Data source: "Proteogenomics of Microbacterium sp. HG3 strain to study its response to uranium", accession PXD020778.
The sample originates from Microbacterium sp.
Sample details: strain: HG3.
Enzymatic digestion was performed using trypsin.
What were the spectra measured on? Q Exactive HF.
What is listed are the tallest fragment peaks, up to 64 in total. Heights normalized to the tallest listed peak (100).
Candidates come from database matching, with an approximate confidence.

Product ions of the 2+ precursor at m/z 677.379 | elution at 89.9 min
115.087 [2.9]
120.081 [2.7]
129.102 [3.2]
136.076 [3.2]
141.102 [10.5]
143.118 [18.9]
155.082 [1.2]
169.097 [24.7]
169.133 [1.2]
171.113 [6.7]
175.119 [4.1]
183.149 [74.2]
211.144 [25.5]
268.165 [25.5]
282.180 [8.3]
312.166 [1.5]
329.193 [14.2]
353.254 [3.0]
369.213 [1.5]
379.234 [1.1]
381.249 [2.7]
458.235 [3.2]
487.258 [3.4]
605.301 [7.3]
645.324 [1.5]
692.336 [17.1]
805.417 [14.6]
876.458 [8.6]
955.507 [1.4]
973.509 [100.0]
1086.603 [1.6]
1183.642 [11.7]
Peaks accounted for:
m/z 175.119: y1+
m/z 329.193: y3+
m/z 458.235: y4+
m/z 605.301: y5+
m/z 692.336: y6+
m/z 805.417: y7+
m/z 876.458: y8+
m/z 973.509: y9+
m/z 487.258: y9++
m/z 1086.603: y10+
m/z 1183.642: y11+
m/z 171.113: b2+
m/z 268.165: b3+
m/z 381.249: b4+
m/z 312.166: y3-NH3+
m/z 955.507: y9-H2O+
m/z 143.118: a2+
m/z 353.254: a4+
m/z 141.102: internal PA-CO
m/z 155.082: internal PG
m/z 169.097: internal PA
m/z 183.149: internal IP-CO
m/z 211.144: internal IP
m/z 282.180: internal IPA
m/z 369.213: internal PALS
m/z 379.234: internal PIPA
m/z 645.324: internal PALSFE
m/z 120.081: imm F
Peptide: GIPIPALSFEPGR, 75%; else GIPLPALSFEPGR, 25%
These differ only by I and L, which have the same mass.
Precursor neutral mass: 1352.743 Da